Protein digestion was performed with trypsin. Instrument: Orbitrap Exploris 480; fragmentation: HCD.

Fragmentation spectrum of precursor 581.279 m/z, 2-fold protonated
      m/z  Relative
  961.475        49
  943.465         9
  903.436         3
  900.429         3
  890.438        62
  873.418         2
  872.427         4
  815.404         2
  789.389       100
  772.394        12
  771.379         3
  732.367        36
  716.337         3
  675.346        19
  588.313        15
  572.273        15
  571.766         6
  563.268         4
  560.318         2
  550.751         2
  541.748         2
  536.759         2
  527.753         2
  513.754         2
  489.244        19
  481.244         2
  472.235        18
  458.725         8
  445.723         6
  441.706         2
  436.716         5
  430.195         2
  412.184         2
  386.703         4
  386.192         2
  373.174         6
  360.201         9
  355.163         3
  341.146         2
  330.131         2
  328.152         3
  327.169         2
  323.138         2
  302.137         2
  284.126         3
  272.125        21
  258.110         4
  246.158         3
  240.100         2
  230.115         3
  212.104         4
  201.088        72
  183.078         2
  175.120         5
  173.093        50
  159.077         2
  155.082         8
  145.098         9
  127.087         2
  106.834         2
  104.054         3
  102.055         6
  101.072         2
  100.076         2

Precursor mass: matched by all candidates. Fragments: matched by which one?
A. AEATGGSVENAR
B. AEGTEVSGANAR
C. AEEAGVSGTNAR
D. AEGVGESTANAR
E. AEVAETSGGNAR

The answer is A. Per candidate, the matched b and y ions number 16 for A, 7 for B, 7 for C, 7 for D and 6 for E.

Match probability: 99%
Fragment ions: 175.120 -> y1 +R, 246.158 -> y2 +A, 360.201 -> y3 +N, 489.244 -> y4 +E, 588.313 -> y5 +V, 675.346 -> y6 +S, 732.367 -> y7 +G, 789.389 -> y8 +G, 890.438 -> y9 +T, 445.723 -> y9^2, 961.475 -> y10 +A, 481.244 -> y10^2, 201.088 -> b2 +AE, 272.125 -> b3 +A, 373.174 -> b4 +T, 430.195 -> b5 +G, 771.379 -> y8-18, 386.192 -> y8-18^2, 872.427 -> y9-18, 873.418 -> y9-17, 436.716 -> y9-18^2, 943.465 -> y10-18, 472.235 -> y10-18^2, 536.759 -> y11-18^2, 183.078 -> b2-18, 355.163 -> b4-18, 412.184 -> b5-18, 173.093 -> a2, 572.273 -> p-18^2, 159.077 -> int(TG), 212.104 -> int(ATG-18), 230.115 -> int(ATG), 284.126 -> int(EAT-18), 302.137 -> int(EAT), 102.055 -> imm(E)